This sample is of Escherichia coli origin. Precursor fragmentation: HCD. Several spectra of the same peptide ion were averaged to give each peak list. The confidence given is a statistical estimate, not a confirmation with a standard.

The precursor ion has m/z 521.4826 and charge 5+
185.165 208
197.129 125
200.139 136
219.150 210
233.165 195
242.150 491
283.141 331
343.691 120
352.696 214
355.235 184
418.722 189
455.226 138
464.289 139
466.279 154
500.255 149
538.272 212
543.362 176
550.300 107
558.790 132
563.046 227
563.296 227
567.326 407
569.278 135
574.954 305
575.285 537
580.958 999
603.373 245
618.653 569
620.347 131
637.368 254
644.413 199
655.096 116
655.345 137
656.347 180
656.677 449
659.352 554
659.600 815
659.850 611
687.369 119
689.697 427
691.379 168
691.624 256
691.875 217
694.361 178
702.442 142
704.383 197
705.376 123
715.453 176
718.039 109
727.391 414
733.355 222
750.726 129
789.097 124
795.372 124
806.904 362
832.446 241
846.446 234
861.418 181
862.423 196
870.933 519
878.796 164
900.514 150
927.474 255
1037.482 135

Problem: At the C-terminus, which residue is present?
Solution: R, arginine.

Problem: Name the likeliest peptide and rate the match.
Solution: {"AAVLPANLIQAQRDYFGAHTYKR": "secure"}

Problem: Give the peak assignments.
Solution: 466.279: y3 | 567.326: y4 | 704.383: y5 | 352.696: y5^2 | 832.446: y7 | 806.904: y13^2 | 538.272: y13^3 | 870.933: y14^2 | 580.958: y14^3 | 927.474: y15^2 | 618.653: y15^3 | 656.347: y16^3 | 694.361: y17^3 | 718.039: y18^3 | 242.150: b3 | 355.235: b4 | 637.368: b7 | 550.300: y4-NH3 | 343.691: y5-H2O^2 | 862.423: y14-NH3^2 | 620.347: b7-NH3 | 283.141: internal PAN | 705.376: y5 13C

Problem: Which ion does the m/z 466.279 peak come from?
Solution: The peak at m/z 466.279 belongs to y3, i.e. the last 3 residues (YKR), charge 1+.